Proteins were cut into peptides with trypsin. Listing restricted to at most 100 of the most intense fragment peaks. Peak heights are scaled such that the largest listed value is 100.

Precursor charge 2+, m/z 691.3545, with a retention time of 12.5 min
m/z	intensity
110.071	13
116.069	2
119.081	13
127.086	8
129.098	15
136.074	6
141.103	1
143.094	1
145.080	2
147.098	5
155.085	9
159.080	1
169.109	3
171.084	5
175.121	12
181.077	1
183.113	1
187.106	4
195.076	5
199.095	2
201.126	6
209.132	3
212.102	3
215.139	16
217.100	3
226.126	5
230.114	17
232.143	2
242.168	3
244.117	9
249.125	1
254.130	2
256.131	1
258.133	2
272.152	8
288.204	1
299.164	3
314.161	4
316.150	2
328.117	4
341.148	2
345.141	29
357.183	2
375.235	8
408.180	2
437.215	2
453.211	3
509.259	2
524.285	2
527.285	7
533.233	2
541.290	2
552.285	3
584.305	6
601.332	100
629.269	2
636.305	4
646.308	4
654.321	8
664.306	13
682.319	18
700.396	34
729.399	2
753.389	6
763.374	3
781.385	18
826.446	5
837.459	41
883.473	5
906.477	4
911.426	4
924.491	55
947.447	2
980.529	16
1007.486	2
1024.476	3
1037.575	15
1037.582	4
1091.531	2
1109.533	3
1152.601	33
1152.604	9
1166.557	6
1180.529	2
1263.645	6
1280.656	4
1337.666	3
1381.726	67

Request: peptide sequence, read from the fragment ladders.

From precursor m/z 691.3545 and charge 2+, the neutral mass comes to 1380.694 Da.

From a start of water plus a proton (19.018), the y ions read from the C-terminal end:
y1 175.121: +156.103 = R
y2 288.204: +113.083 = L/I
y3 375.235: +87.031 = S
y5 601.332: +226.097 = a gap, perhaps E + P
y6 700.396: +99.064 = V
y7 837.459: +137.063 = H
y8 924.491: +87.032 = S
y9 1037.575: +113.084 = L/I
y10 1152.601: +115.026 = D
y11 1280.656: +128.055 = Q
The whole peptide (MH+) lies 101.05 above the last y ion, matching T

The b ions, taken from the N-terminus, build up from a proton (1.007):
b2 230.114: +229.107 = a gap, perhaps Q + T
b3 345.141: +115.027 = D
b? 682.319: +337.178 = a gap (residues unknown)
b? 781.385: +99.066 = V
b? 1007.486: +226.101 = a gap, perhaps E + P
Interval from the last b ion to the full peptide (MH+ less H2O): 356.21 = a gap (residues unknown)

What the steps support is TQDLSHV{226.101}SLR; they leave the rest open. Each L may be isoleucine.

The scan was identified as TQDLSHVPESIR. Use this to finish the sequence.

Gap 226.101 -> PE (226.095)
Whole peptide: calculated 1380.700 Da, measured 1380.694.

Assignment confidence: 0.99
Identified fragments:
Imm-H	110.071
y1	175.121
int LS-H2O	183.113
int LS	201.126
b2-H2O	212.102
b2	230.114
y2	288.204
int DLS	316.150
b3-NH3	328.117
b3	345.141
y3	375.235
int DLSH	453.211
y5-NH3	584.305
y5	601.332
a6	654.321
b6-H2O	664.306
b6	682.319
y6	700.396
a7	753.389
b7-H2O	763.374
b7	781.385
y7	837.459
y8-H2O	906.477
y8	924.491
b9	1007.486
y9	1037.575
y10	1152.601
y11-NH3	1263.645
y11	1280.656